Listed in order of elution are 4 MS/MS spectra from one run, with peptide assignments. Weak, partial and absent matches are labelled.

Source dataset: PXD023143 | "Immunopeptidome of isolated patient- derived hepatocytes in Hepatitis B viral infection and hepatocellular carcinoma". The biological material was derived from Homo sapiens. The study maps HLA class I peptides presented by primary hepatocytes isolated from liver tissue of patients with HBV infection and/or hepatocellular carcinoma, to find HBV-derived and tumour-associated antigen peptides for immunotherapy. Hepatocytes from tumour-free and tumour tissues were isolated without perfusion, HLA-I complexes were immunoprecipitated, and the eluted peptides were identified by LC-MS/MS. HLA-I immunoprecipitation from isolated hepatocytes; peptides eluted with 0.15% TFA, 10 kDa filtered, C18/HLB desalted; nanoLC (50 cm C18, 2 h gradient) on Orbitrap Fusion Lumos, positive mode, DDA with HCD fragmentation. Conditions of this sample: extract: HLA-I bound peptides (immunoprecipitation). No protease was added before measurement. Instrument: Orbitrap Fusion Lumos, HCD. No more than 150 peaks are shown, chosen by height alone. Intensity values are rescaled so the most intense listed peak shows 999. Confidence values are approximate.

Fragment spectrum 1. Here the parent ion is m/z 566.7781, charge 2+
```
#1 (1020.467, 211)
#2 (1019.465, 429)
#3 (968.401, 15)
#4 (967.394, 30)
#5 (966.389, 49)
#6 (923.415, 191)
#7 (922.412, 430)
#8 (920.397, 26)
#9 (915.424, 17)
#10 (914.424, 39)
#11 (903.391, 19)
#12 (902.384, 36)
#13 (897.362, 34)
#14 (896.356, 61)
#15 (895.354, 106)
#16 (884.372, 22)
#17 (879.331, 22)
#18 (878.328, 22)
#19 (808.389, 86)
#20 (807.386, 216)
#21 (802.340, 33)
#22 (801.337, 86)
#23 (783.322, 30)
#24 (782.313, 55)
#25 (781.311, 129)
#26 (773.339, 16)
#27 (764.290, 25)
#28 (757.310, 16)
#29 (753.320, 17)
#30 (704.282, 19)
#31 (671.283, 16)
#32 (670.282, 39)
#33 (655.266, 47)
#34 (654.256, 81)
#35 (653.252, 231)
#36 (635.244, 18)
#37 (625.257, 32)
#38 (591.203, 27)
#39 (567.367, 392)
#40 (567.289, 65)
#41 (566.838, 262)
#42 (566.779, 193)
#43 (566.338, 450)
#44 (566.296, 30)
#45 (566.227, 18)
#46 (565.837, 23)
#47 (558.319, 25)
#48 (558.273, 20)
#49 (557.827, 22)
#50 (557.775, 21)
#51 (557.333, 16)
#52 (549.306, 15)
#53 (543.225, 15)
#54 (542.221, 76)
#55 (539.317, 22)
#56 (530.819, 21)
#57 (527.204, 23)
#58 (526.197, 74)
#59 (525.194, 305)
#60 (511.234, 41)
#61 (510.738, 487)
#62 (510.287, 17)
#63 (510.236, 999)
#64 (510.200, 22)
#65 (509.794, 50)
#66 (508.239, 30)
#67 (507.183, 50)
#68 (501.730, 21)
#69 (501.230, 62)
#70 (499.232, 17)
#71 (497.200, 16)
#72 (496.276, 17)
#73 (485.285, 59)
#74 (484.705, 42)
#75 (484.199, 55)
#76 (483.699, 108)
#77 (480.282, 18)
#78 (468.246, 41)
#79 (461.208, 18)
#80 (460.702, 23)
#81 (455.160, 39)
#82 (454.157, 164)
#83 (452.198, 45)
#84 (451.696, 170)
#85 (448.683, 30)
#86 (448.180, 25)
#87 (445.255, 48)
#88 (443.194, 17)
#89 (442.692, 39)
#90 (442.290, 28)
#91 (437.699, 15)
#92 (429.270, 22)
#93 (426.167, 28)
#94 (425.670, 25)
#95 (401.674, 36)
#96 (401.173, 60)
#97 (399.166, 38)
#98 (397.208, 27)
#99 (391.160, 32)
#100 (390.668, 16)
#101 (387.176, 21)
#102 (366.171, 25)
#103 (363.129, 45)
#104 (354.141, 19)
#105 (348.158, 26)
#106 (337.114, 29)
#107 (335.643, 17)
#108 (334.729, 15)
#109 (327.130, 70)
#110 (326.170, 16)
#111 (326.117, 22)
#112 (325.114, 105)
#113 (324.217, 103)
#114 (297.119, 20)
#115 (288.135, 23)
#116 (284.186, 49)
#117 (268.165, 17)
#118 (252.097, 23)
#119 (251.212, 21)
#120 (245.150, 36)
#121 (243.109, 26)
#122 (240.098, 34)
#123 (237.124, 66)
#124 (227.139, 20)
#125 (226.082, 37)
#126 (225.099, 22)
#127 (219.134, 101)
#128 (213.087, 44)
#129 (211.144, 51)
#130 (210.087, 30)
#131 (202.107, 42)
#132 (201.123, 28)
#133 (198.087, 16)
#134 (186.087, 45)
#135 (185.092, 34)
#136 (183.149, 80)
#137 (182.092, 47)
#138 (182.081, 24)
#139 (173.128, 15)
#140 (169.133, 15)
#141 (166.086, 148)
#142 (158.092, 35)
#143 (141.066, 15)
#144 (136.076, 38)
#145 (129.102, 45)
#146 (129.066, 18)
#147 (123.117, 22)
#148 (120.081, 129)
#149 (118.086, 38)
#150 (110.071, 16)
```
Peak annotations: nothing assigned
Suggested sequence: no peptide assigned

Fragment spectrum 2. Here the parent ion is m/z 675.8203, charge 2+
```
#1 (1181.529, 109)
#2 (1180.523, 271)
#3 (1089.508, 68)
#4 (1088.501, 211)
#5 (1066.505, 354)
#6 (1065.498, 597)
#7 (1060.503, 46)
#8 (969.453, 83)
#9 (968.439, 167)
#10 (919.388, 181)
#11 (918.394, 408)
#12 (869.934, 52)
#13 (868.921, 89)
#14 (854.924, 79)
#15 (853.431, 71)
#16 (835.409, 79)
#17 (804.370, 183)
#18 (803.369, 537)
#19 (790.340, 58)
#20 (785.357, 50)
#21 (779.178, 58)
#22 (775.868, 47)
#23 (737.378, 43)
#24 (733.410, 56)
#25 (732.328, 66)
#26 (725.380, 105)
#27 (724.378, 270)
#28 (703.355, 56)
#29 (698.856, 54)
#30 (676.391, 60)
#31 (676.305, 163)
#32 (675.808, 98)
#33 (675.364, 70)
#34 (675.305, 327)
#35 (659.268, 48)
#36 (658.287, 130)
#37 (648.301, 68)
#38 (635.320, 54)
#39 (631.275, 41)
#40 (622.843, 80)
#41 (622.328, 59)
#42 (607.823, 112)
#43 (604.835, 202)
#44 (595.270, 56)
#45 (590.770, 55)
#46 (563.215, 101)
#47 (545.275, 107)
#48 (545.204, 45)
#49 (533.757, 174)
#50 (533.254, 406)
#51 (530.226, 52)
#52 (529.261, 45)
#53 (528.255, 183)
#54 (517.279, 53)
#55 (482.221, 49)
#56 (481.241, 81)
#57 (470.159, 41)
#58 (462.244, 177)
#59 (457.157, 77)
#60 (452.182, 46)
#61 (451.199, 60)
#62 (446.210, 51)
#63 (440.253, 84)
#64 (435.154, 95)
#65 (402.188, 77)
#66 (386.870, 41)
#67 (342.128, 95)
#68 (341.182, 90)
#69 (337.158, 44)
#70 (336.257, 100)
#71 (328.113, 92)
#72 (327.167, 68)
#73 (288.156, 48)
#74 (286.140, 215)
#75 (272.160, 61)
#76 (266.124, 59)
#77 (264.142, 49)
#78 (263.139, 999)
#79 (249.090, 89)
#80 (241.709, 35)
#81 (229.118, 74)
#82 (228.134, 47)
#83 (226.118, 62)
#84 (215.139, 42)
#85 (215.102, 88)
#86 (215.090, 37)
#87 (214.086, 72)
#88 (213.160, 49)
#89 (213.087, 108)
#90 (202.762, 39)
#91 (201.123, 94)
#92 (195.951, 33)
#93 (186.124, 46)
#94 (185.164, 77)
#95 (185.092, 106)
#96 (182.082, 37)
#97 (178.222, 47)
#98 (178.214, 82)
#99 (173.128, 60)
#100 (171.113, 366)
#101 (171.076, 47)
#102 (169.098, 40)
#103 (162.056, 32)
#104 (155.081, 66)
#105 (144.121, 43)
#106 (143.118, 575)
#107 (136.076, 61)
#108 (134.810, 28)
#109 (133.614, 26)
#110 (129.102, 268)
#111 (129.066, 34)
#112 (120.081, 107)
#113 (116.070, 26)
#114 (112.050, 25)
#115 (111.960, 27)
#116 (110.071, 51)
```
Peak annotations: 263.139 (y(2) +PF) | 528.255 (y(5) +HGA) | 724.378 (y(7) +PV) | 968.439 (y(9) +DE) | 1065.498 (y(10) +P) | 533.254 (y(10)²⁺) | 1180.523 (y(11) +D) | 590.770 (y(11)²⁺) | 171.113 (b(2) +AV) | 286.140 (b(3) +D) | 1088.501 (b(11)) | 835.409 (y(8)-H2O) | 143.118 (a(2)) | 1060.503 (a(11)) | 129.066 (internal GA) | 169.098 (internal AP) | 185.092 (internal DP-CO) | 213.087 (internal DP) | 215.102 (internal VD) | 226.118 (internal GAP) | 266.124 (internal HGA) | 328.113 (internal DPD) | 342.128 (internal PDE) | 457.157 (internal DPDE) | 462.244 (internal PVHGA) | 675.305 (internal PDEPVH) | 110.071 (imm H) | 120.081 (imm F) | 144.121 (a(2) isotope) | 264.142 (y(2) isotope) | 529.261 (y(5) isotope) | 533.757 (y(10)²⁺ isotope) | 676.305 (internal PDEPVH isotope) | 725.380 (y(7) isotope) | 1066.505 (y(10) isotope) | 1089.508 (b(11) isotope) | 1181.529 (y(11) isotope)
Suggested sequence: AVDPDEPVHGAPF [near certain, 98%]

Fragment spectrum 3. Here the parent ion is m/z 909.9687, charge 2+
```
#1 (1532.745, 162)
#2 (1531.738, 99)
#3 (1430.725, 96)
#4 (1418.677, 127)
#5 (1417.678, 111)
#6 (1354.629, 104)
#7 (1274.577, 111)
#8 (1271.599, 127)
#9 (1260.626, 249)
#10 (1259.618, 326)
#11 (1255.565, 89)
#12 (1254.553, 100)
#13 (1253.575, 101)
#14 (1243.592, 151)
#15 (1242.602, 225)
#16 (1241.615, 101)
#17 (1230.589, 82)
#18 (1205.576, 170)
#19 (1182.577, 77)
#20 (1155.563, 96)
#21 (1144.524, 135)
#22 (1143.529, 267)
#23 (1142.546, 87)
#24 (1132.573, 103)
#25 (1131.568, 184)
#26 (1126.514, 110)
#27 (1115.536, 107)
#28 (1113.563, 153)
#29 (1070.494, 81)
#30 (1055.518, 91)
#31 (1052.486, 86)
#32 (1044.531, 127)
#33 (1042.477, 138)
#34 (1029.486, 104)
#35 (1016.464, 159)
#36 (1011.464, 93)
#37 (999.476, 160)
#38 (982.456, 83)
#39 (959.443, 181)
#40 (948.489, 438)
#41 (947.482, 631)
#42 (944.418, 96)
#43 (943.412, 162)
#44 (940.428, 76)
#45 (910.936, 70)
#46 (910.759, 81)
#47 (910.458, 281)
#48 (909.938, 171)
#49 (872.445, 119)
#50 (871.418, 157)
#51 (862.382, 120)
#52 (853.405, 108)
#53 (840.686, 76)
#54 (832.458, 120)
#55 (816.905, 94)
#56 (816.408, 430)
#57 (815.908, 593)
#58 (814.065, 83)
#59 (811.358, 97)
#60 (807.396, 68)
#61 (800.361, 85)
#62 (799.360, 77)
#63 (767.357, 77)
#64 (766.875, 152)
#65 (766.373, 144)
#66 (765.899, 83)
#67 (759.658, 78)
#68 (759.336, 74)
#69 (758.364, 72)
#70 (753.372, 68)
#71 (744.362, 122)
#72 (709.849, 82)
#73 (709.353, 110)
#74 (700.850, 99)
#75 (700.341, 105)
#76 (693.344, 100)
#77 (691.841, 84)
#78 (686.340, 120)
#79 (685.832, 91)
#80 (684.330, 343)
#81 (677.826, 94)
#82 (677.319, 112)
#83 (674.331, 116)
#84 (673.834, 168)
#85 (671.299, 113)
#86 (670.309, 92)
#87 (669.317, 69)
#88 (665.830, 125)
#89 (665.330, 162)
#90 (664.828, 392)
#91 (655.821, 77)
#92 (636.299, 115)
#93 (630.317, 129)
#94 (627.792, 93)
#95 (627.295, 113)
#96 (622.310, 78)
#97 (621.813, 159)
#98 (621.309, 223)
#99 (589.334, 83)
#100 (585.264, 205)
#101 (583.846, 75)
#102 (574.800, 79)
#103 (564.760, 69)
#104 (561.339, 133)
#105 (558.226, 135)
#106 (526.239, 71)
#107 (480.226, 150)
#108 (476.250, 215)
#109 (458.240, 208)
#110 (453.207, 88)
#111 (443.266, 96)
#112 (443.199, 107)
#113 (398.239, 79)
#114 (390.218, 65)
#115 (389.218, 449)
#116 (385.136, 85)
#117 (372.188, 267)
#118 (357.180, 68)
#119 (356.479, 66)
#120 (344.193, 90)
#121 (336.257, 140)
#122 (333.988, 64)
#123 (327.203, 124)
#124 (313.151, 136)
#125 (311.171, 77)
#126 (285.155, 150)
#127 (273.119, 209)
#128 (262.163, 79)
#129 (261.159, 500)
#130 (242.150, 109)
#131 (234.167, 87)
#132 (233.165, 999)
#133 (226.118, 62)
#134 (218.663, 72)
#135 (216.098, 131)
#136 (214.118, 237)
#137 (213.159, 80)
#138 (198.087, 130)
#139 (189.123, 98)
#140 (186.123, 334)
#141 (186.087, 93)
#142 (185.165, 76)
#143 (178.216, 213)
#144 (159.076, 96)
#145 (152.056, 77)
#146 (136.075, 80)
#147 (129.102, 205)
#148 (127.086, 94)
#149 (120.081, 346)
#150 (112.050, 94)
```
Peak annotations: 189.123 (y(2) +LG) | 872.445 (y(9)) | 1230.589 (y(12) +KDD) | 1430.725 (y(14) +SL) | 261.159 (b(2) +FI) | 389.218 (b(3) +Q) | 476.250 (b(4) +S) | 589.334 (b(5) +L) | 832.458 (b(7) +KD) | 947.482 (b(8) +D) | 1044.531 (b(9) +P) | 1131.568 (b(10) +S) | 1259.618 (b(11) +Q) | 630.317 (b(11)²⁺) | 673.834 (b(12)²⁺ +S) | 709.353 (b(13)²⁺ +A) | 1531.738 (b(14) +N) | 766.373 (b(14)²⁺) | 815.908 (b(15)²⁺ +V) | 758.364 (y(8)-NH3) | 372.188 (b(3)-NH3) | 458.240 (b(4)-H2O) | 1113.563 (b(10)-H2O) | 1241.615 (b(11)-H2O) | 1242.602 (b(11)-NH3) | 621.309 (b(11)-H2O²⁺) | 664.828 (b(12)-H2O²⁺) | 700.341 (b(13)-H2O²⁺) | 807.396 (b(15)-NH3²⁺) | 233.165 (a(2)) | 561.339 (a(5)) | 159.076 (internal SA) | 185.165 (internal VL-CO) | 186.087 (internal AN) | 186.123 (internal NV-CO) | 198.087 (internal QS-H2O) | 213.159 (internal VL) | 214.118 (internal NV) | 216.098 (internal QS) | 242.150 (internal IQ) | 273.119 (internal SAN) | 285.155 (internal ANV) | 313.151 (internal PSQ) | 327.203 (internal NVL) | 398.239 (internal ANVL) | 585.264 (internal PSQSAN) | 120.081 (imm F) | 234.167 (a(2) isotope) | 262.163 (b(2) isotope) | 390.218 (b(3) isotope) | 621.813 (b(11)-H2O²⁺ isotope) | 622.310 (b(11)-H2O²⁺ 2nd isotope) | 665.330 (b(12)-H2O²⁺ isotope) | 665.830 (b(12)-H2O²⁺ 2nd isotope) | 674.331 (b(12)²⁺ isotope) | 709.849 (b(13)²⁺ isotope) | 766.875 (b(14)²⁺ isotope) | 816.408 (b(15)²⁺ isotope) | 816.905 (b(15)²⁺ 2nd isotope) | 948.489 (b(8) isotope) | 1132.573 (b(10) isotope) | 1260.626 (b(11) isotope) | 1532.745 (b(14) isotope)
Suggested sequence: FIQSLKDDPSQSANVLG [near certain, 99%]

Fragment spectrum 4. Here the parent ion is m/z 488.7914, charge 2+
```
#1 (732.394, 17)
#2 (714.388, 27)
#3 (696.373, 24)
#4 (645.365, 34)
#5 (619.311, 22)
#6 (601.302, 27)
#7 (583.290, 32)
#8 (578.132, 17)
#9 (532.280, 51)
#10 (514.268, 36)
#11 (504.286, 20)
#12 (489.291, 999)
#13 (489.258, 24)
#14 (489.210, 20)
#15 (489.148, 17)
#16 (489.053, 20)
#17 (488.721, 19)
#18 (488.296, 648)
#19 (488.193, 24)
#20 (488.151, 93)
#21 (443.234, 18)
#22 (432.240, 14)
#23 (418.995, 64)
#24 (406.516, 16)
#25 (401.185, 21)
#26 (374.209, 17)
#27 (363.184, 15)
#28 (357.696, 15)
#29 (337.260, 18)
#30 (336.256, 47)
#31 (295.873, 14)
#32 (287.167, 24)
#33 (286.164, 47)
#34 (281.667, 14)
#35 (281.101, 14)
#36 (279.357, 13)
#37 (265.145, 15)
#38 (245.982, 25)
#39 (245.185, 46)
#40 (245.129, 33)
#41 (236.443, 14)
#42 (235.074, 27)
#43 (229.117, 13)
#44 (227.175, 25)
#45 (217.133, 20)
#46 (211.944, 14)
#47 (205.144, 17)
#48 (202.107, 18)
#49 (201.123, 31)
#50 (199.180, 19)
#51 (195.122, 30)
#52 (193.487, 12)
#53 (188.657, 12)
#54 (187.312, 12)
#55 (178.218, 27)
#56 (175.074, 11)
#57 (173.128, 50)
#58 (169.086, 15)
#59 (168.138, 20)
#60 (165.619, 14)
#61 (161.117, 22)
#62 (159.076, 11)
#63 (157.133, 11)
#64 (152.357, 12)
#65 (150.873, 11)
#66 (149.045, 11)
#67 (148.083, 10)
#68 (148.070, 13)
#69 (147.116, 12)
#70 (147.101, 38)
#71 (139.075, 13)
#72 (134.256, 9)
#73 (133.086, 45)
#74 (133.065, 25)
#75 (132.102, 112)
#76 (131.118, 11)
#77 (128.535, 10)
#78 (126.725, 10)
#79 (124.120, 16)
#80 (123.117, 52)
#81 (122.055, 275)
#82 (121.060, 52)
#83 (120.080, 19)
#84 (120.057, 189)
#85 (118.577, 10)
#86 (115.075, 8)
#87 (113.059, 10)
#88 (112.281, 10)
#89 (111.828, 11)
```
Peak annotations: 132.102 (y(1) +L) | 245.185 (y(2) +L) | 227.175 (b(2) +IL) | 374.209 (b(3) +M[+15.9949]) | 532.280 (b(5) +SA) | 645.365 (b(6) +L) | 732.394 (b(7) +S) | 443.234 (b(4)-H2O) | 514.268 (b(5)-H2O) | 714.388 (b(7)-H2O) | 199.180 (a(2)) | 504.286 (a(5))
Suggested sequence: ILM[+15.9949]SALSLL [very likely, 95%]